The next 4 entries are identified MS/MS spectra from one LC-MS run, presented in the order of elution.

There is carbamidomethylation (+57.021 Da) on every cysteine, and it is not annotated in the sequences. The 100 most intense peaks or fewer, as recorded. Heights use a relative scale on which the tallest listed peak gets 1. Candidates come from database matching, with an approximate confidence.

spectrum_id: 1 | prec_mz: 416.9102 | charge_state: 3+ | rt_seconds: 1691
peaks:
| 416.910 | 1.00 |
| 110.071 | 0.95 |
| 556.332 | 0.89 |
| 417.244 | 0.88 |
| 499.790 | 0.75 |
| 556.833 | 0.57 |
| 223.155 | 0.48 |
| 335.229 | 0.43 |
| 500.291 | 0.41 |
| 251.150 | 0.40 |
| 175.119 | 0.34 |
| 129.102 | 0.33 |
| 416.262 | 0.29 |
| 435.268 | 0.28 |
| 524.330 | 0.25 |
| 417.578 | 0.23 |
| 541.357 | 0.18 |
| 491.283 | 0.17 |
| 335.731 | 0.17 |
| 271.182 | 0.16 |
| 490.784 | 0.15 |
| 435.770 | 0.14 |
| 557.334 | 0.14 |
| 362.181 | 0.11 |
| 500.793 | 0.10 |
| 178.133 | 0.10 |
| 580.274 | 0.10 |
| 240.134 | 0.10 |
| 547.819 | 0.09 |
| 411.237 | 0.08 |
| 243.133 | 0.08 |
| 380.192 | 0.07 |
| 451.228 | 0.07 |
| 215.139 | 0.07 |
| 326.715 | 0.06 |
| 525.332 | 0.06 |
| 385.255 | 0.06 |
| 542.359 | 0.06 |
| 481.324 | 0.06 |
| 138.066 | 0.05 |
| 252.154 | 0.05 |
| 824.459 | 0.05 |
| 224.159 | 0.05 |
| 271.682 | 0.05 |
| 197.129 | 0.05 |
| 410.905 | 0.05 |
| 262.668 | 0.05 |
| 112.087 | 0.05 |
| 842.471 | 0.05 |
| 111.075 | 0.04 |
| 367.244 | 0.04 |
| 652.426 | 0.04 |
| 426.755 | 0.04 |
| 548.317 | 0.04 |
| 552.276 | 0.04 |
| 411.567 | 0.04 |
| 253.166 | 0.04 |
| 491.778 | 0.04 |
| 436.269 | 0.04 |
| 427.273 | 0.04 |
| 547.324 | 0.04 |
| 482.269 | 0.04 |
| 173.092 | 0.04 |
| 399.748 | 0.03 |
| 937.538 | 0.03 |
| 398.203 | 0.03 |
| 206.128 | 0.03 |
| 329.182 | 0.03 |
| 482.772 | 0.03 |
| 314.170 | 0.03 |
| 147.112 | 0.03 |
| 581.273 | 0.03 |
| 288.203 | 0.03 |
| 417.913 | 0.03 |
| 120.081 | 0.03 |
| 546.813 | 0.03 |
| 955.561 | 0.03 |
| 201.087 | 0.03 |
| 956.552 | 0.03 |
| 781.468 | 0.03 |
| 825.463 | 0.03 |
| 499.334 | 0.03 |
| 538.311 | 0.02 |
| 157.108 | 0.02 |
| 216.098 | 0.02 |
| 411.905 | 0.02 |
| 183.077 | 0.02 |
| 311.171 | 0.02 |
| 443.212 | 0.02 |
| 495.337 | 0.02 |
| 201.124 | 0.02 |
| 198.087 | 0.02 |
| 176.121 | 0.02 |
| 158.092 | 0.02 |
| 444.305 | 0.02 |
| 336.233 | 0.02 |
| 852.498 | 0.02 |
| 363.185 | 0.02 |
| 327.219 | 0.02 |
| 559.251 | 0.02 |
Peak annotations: 175.119 y1, 444.305 y3, 541.357 y4, 271.182 y4²⁺, 335.229 y5²⁺, 399.748 y6²⁺, 435.268 y7²⁺, 499.790 y8²⁺, 556.332 y9²⁺, 251.150 b2, 380.192 b3, 451.228 b4, 580.274 b5, 157.108 y1-H2O, 158.092 y1-NH3, 427.273 y3-NH3, 524.330 y4-NH3, 262.668 y4-NH3²⁺, 652.426 y5-NH3, 326.715 y5-NH3²⁺, 781.468 y6-NH3, 852.498 y7-NH3, 426.755 y7-NH3²⁺, 490.784 y8-H2O²⁺, 547.324 y9-H2O²⁺, 547.819 y9-NH3²⁺, 362.181 b3-H2O, 223.155 a2, 552.276 a5, 410.905 prec-H2O³⁺, 411.237 prec-NH3³⁺, 416.910 prec³⁺, 173.092 EA-CO internal, 183.077 EA-H2O internal, 201.087 EA internal, 215.139 LE-CO internal, 243.133 LE internal, 311.171 AEK-H2O internal, 314.170 LEA internal, 329.182 AEK internal, 367.244 PLR internal, 443.212 LEAE internal, 495.337 KPLR internal, 110.071 Imm-H, 112.087 Imm-R-NH3, 111.075 Imm-H+i, 176.121 y1+i, 224.159 a2+i, 252.154 b2+i, 271.682 y4²⁺+i, 327.219 y5-NH3²⁺+i, 335.731 y5²⁺+i, 336.233 y5²⁺+2i, 363.185 b3-H2O+i, 411.567 prec-NH3³⁺+i, 411.905 prec-NH3³⁺+2i, 417.244 prec³⁺+i, 417.578 prec³⁺+2i, 417.913 prec³⁺+3i, 435.770 y7²⁺+i, 436.269 y7²⁺+2i, 491.283 y8-H2O²⁺+i, 500.291 y8²⁺+i, 500.793 y8²⁺+2i, 525.332 y4-NH3+i, 542.359 y4+i, 548.317 y9-NH3²⁺+i, 556.833 y9²⁺+i, 557.334 y9²⁺+2i, 581.273 b5+i
Likeliest peptide: HLEAEKPLRR (99%)
Chemical formula: C54H93N19O15; Intensity explained: 87%; Observed mass: 1247.709 Da

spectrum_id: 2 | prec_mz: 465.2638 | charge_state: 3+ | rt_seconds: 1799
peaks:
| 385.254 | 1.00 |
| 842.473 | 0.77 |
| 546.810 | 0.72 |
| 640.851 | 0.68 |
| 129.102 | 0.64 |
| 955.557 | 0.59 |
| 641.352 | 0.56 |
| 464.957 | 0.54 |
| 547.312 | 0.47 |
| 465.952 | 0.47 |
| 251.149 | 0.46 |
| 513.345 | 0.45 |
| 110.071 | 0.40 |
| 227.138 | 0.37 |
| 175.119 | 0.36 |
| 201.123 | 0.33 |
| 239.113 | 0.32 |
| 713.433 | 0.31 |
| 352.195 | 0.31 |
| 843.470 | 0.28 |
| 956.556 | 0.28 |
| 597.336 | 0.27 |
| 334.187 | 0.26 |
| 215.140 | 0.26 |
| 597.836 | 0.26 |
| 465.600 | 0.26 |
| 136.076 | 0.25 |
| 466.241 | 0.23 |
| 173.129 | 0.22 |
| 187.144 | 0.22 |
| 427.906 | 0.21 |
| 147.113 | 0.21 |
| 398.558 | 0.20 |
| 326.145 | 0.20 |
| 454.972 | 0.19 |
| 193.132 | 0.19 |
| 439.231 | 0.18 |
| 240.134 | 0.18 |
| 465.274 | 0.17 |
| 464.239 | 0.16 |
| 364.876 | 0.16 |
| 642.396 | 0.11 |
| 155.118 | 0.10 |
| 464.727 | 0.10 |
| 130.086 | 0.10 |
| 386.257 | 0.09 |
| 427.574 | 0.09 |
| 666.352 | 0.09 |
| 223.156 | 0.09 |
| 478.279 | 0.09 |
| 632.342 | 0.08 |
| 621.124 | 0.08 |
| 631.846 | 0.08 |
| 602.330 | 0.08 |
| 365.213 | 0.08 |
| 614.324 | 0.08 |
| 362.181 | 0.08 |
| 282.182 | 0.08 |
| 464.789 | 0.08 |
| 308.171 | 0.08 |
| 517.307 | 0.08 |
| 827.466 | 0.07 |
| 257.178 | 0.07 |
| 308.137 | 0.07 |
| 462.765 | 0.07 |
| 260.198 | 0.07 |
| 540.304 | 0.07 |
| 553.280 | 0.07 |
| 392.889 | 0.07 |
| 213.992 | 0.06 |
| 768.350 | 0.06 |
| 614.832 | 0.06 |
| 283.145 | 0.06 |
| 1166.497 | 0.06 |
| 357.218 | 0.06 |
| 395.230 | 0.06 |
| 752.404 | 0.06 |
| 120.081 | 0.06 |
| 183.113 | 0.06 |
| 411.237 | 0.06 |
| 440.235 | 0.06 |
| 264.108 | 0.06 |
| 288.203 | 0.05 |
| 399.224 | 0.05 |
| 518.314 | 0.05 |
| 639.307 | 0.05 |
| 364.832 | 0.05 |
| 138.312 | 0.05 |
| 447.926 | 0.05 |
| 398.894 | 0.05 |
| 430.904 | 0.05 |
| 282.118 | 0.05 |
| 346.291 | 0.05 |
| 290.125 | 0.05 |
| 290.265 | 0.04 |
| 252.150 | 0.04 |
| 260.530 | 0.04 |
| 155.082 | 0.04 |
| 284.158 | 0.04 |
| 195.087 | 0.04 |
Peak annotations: 175.119 y1, 288.203 y2, 385.254 y3, 193.132 y3²⁺, 513.345 y4, 257.178 y4²⁺, 642.396 y5, 713.433 y6, 357.218 y6²⁺, 842.473 y7, 955.557 y8, 478.279 y8²⁺, 546.810 y9²⁺, 364.876 y9³⁺, 597.336 y10²⁺, 398.558 y10³⁺, 640.851 y11²⁺, 201.123 b2, 439.231 b4, 752.404 b7, 631.846 y11-H2O²⁺, 632.342 y11-NH3²⁺, 183.113 b2-H2O, 284.158 b3-H2O, 173.129 a2, 411.237 a4, 223.156 HL-CO internal, 239.113 TH internal, 251.149 HL internal, 308.137 STH-H2O internal, 326.145 STH internal, 334.187 THL-H2O internal, 352.195 THL internal, 110.071 Imm-H, 252.150 HL internal+i, 365.213 y9³⁺+i, 386.257 y3+i, 398.894 y10³⁺+i, 399.224 y10³⁺+2i, 440.235 b4+i, 547.312 y9²⁺+i, 597.836 y10²⁺+i, 641.352 y11²⁺+i, 843.470 y7+i, 956.556 y8+i
Likeliest peptide: LSTHLEAEKPLR (99%)
Chemical formula: C61H104N18O19; Intensity explained: 62%; Observed mass: 1392.770 Da

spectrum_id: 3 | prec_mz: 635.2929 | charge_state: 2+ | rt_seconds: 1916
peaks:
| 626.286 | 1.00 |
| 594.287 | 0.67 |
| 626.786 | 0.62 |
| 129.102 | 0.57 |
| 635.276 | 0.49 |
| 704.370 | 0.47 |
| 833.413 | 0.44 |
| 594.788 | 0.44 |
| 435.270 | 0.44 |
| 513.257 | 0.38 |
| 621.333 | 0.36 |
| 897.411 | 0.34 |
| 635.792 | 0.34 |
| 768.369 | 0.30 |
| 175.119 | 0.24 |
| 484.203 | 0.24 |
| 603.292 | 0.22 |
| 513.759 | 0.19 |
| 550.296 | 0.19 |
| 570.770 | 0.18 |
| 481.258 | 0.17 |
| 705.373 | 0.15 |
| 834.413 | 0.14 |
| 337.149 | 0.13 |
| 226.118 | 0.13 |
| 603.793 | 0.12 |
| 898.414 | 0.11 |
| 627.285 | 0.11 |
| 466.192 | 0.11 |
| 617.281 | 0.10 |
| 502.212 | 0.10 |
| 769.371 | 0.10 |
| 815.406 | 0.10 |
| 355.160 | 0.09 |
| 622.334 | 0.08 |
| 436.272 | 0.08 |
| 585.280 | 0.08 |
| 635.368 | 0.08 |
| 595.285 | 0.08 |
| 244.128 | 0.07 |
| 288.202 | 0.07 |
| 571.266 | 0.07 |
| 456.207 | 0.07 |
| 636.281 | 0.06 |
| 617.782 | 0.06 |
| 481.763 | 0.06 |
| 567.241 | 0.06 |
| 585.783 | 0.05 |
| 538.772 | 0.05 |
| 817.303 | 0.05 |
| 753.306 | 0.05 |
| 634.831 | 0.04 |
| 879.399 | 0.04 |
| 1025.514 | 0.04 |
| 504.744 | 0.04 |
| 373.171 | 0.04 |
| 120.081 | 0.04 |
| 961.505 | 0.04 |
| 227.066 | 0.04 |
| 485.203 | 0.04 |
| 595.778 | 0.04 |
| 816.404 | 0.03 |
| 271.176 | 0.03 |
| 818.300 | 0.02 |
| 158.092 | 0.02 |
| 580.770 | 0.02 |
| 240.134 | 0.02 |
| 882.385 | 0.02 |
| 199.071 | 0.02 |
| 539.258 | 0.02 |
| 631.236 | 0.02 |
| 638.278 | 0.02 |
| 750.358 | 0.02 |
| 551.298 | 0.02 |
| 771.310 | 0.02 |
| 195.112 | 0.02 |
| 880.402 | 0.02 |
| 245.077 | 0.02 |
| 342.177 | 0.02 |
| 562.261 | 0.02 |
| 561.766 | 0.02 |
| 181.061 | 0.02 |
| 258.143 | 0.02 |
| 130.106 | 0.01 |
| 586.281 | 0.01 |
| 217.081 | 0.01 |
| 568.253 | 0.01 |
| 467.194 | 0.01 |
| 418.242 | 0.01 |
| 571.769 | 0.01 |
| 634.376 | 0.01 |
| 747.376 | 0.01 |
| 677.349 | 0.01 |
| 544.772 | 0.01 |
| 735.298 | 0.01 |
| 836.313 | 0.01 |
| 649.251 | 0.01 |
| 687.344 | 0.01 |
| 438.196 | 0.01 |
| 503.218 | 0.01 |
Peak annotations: 175.119 y1, 288.202 y2, 435.270 y3, 550.296 y4, 621.333 y5, 768.369 y6, 897.411 y7, 1025.514 y8, 513.257 y8²⁺, 570.770 y9²⁺, 245.077 b2, 373.171 b3, 502.212 b4, 649.251 b5, 158.092 y1-NH3, 271.176 y2-NH3, 418.242 y3-NH3, 704.370 y6-CH4SO, 750.358 y6-H2O, 833.413 y7-CH4SO, 879.399 y7-H2O, 961.505 y8-CH4SO, 481.258 y8-CH4SO²⁺, 504.744 y8-NH3²⁺, 538.772 y9-CH4SO²⁺, 561.766 y9-H2O²⁺, 562.261 y9-NH3²⁺, 227.066 b2-H2O, 355.160 b3-H2O, 484.203 b4-H2O, 631.236 b5-H2O, 771.310 b7-CH4SO, 817.303 b7-H2O, 217.081 a2, 603.292 prec-CH4SO²⁺, 626.286 prec-H2O²⁺, 240.134 KE-H2O internal, 244.128 DK internal, 258.143 KE internal, 120.081 Imm-F, 436.272 y3+i, 481.763 y8-CH4SO²⁺+i, 485.203 b4-H2O+i, 503.218 b4+i, 513.759 y8²⁺+i, 551.298 y4+i, 603.793 prec-CH4SO²⁺+i, 622.334 y5+i, 626.786 prec-H2O²⁺+i, 627.285 prec-H2O²⁺+2i, 705.373 y6-CH4SO+i, 769.371 y6+i, 818.300 b7-H2O+i, 834.413 y7-CH4SO+i, 880.402 y7-H2O+i, 898.414 y7+i
Likeliest peptide: EDKEM(ox)ADFLR (99%)
Chemical formula: C53H84N14O20S; Intensity explained: 65%; Observed mass: 1268.571 Da

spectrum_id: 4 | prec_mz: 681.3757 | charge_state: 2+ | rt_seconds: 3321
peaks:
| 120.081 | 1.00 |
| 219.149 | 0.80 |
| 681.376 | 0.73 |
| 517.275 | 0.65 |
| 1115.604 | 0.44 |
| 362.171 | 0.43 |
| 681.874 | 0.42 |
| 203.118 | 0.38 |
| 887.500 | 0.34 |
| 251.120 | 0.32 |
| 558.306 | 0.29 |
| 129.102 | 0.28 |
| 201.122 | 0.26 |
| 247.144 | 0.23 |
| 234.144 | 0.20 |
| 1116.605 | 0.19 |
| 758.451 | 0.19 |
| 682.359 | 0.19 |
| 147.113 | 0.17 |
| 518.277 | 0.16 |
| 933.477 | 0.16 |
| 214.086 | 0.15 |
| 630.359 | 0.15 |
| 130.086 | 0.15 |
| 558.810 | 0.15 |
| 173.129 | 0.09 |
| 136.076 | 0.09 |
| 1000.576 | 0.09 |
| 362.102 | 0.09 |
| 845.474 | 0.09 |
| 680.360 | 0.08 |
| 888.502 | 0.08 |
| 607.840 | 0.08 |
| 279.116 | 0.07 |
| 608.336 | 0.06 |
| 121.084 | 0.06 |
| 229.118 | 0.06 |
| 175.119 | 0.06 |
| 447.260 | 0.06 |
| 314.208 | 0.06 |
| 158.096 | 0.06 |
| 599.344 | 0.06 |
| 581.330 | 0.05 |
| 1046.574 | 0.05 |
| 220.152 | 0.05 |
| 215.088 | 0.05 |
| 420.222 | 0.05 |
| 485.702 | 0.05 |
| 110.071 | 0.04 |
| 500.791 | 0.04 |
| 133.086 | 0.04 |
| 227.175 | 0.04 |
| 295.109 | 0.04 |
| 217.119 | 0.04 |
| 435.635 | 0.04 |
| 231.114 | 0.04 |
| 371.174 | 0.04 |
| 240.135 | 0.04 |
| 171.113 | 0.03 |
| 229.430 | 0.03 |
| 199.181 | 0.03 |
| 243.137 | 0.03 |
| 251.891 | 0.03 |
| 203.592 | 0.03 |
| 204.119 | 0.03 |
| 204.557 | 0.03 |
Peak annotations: 147.113 y1, 234.144 y2, 420.222 y3, 517.275 y4, 630.359 y5, 758.451 y6, 887.500 y7, 1000.576 y8, 500.791 y8²⁺, 1115.604 y9, 558.306 y9²⁺, 607.840 y10²⁺, 247.144 b2, 362.171 b3, 845.474 b7, 129.102 y1-H2O, 130.086 y1-NH3, 217.119 y2-NH3, 219.149 a2, 681.376 prec²⁺, 201.122 DI-CO internal, 229.118 DI internal, 120.081 Imm-F, 121.084 Imm-F+i, 220.152 a2+i, 518.277 y4+i, 558.810 y9²⁺+i, 681.874 prec²⁺+i, 888.502 y7+i, 1116.605 y9+i
Likeliest peptide: FVDIEKLPWSK (99%)
Chemical formula: C66H100N14O17; Intensity explained: 74%; Observed mass: 1360.737 Da

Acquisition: The biological material was derived from Homo sapiens. The peptide ions were fragmented by HCD.